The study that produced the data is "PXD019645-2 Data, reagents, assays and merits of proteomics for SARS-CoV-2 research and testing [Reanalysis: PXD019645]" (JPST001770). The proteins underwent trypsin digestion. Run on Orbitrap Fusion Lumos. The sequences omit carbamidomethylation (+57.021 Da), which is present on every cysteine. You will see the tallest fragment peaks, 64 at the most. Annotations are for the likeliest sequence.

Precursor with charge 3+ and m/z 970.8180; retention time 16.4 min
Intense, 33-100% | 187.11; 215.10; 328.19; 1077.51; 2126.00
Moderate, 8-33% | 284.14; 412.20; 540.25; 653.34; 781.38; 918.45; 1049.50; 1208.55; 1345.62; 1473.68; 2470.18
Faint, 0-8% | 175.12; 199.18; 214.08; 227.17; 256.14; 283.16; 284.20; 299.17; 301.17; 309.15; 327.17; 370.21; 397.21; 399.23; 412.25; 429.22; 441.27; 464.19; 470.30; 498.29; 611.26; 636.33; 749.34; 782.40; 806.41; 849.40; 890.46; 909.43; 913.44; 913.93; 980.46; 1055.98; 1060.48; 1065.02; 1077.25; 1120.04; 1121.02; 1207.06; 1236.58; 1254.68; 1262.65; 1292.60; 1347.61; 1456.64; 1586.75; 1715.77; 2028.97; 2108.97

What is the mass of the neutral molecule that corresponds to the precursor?
2909.432 Da = 3 × (m/z − 1.00728).

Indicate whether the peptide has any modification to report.
No, none.

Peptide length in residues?
It has 25 residues.

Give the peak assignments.
y1 175.12
y3 464.19
y4 611.26
y6 781.38
y7 909.43
y8 980.46
y9 1077.51
y10 1208.55
y11 1345.62
y12 1473.68
y13 1586.75
y16 2028.97
y17 2126.00
y18^2+ 1120.04
y20^2+ 1207.06
y21 2470.18
b2 215.10
b3 328.19
b4 441.27
b5 498.29
y9-NH3 1060.48
y12-NH3 1456.64
y14-NH3^2+ 849.40
y15-NH3^2+ 913.44
y17-NH3 2108.97
a2 187.11
a5 470.30
internal-LL-CO 199.18
internal-LL 227.17
internal-PW-CO 256.14
internal-PW 284.14
internal-LLG 284.20
internal-QGL 299.17
internal-PWQ 412.20
internal-PWQQ 540.25
internal-PWQQL 653.34

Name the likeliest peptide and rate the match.
DVLLGSSIPWQQLQHMPAQGLFCER (confidence 99%)

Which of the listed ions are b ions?
b2, b3, b4 and b5.

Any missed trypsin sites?
None.

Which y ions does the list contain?
y1, y3, y4, y6, y7, y8, y9, y10, y11, y12, y13, y16, y17, y18, y20 and y21.